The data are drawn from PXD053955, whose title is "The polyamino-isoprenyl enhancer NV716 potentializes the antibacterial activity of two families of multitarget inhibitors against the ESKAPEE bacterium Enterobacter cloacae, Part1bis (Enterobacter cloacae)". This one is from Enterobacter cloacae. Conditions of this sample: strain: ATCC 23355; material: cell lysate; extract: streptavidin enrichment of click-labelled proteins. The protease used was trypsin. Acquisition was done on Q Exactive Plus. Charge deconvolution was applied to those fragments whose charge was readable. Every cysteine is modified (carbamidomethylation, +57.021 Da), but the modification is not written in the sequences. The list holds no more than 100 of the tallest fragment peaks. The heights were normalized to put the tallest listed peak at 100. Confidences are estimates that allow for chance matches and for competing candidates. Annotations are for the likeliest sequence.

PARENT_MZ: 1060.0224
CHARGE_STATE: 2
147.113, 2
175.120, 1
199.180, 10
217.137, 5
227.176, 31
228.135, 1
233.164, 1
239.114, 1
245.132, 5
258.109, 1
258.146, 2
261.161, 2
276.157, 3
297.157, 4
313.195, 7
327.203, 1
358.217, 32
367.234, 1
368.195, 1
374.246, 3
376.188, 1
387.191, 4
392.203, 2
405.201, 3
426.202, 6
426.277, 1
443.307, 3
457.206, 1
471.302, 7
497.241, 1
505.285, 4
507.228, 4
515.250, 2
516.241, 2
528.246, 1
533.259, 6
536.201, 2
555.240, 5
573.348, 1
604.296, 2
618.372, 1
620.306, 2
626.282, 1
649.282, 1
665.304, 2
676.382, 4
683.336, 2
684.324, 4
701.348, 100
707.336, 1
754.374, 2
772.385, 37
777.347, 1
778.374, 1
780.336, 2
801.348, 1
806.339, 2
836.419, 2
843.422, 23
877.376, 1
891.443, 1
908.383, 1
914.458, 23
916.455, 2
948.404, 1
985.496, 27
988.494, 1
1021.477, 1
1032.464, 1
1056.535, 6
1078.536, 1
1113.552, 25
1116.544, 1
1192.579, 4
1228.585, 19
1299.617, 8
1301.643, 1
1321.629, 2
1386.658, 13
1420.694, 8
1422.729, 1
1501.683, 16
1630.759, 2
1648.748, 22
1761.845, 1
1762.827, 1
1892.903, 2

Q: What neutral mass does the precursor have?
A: 2118.030 Da, i.e. (m/z − 1.00728) × 2.

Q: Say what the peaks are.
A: [(147.113, "y(1)"), (199.180, "a(2)"), (217.137, "internal IM-CO"), (227.176, "b(2)"), (233.164, "internal IF-CO"), (245.132, "internal IM"), (258.109, "internal QE"), (258.146, "y(2)-H2O"), (261.161, "internal IF"), (276.157, "y(2)"), (297.157, "internal PAQ"), (358.217, "b(3)"), (368.195, "internal APAQ"), (376.188, "internal IFD"), (387.191, "y(3)-H2O"), (392.203, "internal MIF"), (405.201, "y(3)"), (426.202, "internal PAQE"), (443.307, "a(4)"), (471.302, "b(4)"), (505.285, "internal IMIF"), (507.228, "internal MIFD"), (515.250, "y(4)-H2O"), (533.259, "y(4)"), (555.240, "internal PAQEE"), (604.296, "y(5)"), (618.372, "b(5)"), (683.336, "y(6)-H2O"), (684.324, "y(6)-NH3"), (701.348, "y(6)"), (754.374, "y(7)-H2O"), (772.385, "y(7)"), (843.422, "y(8)"), (914.458, "y(9)"), (985.496, "y(10)"), (988.494, "b(9)-H2O"), (1056.535, "y(11)"), (1113.552, "y(12)"), (1116.544, "b(11)-H2O"), (1228.585, "y(13)"), (1299.617, "y(14)"), (1386.658, "y(15)"), (1501.683, "y(16)"), (1630.759, "y(17)-H2O"), (1648.748, "y(17)"), (1761.845, "y(18)")]

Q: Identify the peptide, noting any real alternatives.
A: LIMIFDSADGAAAAAPAQEEK
Confidence: secure, 99%

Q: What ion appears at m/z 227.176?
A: m/z 227.176 = b(2); the first 2 residues (LI), charge 1+.